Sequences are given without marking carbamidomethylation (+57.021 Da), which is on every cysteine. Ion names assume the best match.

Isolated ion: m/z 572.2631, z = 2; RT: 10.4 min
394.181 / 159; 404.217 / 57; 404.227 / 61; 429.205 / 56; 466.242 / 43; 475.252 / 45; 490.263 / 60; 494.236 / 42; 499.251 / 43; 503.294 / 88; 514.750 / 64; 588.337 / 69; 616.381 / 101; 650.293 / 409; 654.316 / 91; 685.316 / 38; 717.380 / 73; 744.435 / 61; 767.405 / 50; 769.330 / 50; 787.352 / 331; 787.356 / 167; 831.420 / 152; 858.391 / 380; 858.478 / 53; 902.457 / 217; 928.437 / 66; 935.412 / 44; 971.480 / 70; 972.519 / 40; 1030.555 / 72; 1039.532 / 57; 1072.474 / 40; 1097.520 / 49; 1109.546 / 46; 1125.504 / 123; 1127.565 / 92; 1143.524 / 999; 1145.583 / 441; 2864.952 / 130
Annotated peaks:
y8	935.412
y9	1072.474
Proposed sequence: AHDDVCIDAK (confidence 60%) / something else (confidence 40%)
Precursor neutral mass: 1142.512 Da

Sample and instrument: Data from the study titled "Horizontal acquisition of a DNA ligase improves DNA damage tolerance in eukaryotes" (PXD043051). The sample was obtained from Adineta vaga. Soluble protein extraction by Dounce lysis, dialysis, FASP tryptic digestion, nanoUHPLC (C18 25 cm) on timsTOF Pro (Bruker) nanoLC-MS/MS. Experimental condition: material: whole animal soluble protein extract. Protease: trypsin. The data come from timsTOF Pro.